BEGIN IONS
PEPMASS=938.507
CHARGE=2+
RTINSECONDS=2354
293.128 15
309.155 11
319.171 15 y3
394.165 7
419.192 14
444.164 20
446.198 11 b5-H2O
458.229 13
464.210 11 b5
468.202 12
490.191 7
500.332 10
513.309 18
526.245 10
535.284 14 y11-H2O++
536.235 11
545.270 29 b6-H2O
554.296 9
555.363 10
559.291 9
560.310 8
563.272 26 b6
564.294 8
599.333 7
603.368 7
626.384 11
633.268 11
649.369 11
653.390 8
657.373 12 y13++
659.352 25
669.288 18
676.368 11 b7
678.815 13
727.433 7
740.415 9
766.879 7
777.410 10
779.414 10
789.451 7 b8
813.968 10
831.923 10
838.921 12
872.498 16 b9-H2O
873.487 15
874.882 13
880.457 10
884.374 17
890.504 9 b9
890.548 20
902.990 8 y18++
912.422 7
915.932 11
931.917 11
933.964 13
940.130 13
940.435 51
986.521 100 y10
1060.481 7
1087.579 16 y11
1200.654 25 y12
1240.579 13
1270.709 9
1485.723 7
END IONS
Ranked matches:
1) AYGATVILTPASEGIIGSR, probability 90%
Elemental formula: C83H138N22O27
Monoisotopic mass: 1875.0102 Da
Matched intensity: 34%
Bond coverage: 7 of 18
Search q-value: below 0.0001
Order not fixed by the main ion series: Y2-T5, P10-I16, G17-R19

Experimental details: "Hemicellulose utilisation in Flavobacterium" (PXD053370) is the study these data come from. Sample species: Flavobacterium sp. F52. Experimental condition: material: whole cells; medium: minimal A medium with glucose. enzyme=trypsin. The mass spectrometer used for acquisition was Orbitrap Fusion.